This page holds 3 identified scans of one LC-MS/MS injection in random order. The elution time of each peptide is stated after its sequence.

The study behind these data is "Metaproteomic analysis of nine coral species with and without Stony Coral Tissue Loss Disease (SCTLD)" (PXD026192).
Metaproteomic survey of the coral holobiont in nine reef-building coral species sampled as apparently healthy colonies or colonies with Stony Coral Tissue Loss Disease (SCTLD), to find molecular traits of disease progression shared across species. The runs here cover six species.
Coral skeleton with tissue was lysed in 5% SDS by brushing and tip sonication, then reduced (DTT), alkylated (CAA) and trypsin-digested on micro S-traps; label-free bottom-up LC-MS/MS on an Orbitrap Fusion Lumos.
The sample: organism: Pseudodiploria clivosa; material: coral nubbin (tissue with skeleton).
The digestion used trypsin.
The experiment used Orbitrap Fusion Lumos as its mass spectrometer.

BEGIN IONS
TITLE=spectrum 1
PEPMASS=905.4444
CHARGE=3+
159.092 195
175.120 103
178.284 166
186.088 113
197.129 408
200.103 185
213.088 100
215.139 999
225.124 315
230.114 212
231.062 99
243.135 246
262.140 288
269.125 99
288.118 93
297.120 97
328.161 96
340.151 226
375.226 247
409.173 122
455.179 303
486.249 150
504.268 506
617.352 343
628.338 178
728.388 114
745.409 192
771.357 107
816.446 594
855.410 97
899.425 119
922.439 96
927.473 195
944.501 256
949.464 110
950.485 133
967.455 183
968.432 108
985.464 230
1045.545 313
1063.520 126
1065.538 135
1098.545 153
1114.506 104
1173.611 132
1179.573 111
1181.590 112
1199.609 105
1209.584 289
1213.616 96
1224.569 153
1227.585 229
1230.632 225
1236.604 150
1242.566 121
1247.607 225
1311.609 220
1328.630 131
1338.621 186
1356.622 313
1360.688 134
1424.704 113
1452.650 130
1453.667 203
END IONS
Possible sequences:
  ELDDLNERLEEQGGATQAQIELN[Deamidated]K - high
Explained peaks:
186.088  internal QG
200.103  internal QA
215.139  a2
225.124  b2-H2O
230.114  internal TQ
231.062  internal DD
243.135  b2
262.140  y2
328.161  internal QAQ
340.151  b3-H2O
375.226  y3
455.179  b4-H2O
486.249  y4-H2O
504.268  y4
617.352  y5
728.388  y6-NH3
745.409  y6
771.357  b13++
816.446  y7
899.425  precursor-H2O+++
927.473  y8-NH3
944.501  y8
967.455  b8-H2O
968.432  b8-NH3
985.464  b8
1045.545  y9
1098.545  b9
1173.611  y11
1209.584  b10-H2O
1213.616  y12-NH3
1227.585  b10
1230.632  y12
1236.604  y22++
1328.630  a11
1338.621  b11-H2O
1356.622  b11
Elution time: 47.4 minutes

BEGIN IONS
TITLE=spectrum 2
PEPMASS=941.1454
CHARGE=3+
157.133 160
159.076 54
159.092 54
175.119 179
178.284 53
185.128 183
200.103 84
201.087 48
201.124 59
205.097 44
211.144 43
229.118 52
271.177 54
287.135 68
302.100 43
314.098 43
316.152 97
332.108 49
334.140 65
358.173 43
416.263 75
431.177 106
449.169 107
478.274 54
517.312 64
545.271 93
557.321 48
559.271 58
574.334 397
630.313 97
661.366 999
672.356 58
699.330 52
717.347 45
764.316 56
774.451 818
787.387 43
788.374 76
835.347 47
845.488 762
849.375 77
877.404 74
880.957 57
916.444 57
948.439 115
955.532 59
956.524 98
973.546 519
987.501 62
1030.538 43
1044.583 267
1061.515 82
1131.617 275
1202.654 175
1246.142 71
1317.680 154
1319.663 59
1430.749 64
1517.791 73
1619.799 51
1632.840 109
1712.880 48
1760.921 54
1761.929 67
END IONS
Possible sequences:
  LAFGEDSEVIKN[Deamidated]SLN[Deamidated]ASAQAISGTGALR - fairly high
Explained peaks:
157.133  a2
159.076  internal AS
175.119  y1
185.128  b2
200.103  internal AQ
201.124  internal SL
205.097  internal FG
229.118  internal EV
271.177  y2-NH3
287.135  internal SAQ
302.100  internal GED
314.098  internal EDS-H2O
316.152  internal SEV
332.108  internal EDS
334.140  internal FGE
358.173  internal ASAQ
416.263  y4
431.177  internal DSEV
449.169  internal FGED
478.274  y10-H2O++
517.312  y5
574.334  y6
661.366  y7
774.451  y8
845.488  y9
880.957  y18++
916.444  b18-NH3++
948.439  b9
955.532  y10-H2O
956.524  y10-NH3
973.546  y10
1044.583  y11
1061.515  b10
1131.617  y12
1202.654  y13
1317.680  y14
1517.791  y16
1619.799  b15
1632.840  y17
1760.921  y18
1761.929  y18 isotope
Elution time: 68.6 minutes

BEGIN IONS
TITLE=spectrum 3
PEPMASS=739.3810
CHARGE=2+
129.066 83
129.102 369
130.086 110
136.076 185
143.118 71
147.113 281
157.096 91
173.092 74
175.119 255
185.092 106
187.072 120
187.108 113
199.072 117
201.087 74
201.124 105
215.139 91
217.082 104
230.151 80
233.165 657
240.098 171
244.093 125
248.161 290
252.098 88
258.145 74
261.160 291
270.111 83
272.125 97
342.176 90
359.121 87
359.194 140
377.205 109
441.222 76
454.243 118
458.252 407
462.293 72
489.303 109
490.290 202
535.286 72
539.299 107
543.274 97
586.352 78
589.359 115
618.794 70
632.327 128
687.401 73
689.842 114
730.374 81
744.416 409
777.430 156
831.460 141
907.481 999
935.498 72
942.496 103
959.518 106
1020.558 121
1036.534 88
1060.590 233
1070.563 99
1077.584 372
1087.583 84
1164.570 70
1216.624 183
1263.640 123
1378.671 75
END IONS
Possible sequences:
  VN[Deamidated]GEGIYGTKPWR - high
Explained peaks:
136.076  immonium Y
175.119  y1
187.108  a2
244.093  internal GEG
272.125  b3
359.121  internal N[Deamidated]GEG
441.222  y3-NH3
454.243  y7++
458.252  y3
539.299  y9++
586.352  y4
632.327  y11++
687.401  y5
689.842  y12++
730.374  precursor-H2O++
744.416  y6
907.481  y7
1020.558  y8
1077.584  y9
1263.640  y11
1378.671  y12
Elution time: 36.3 minutes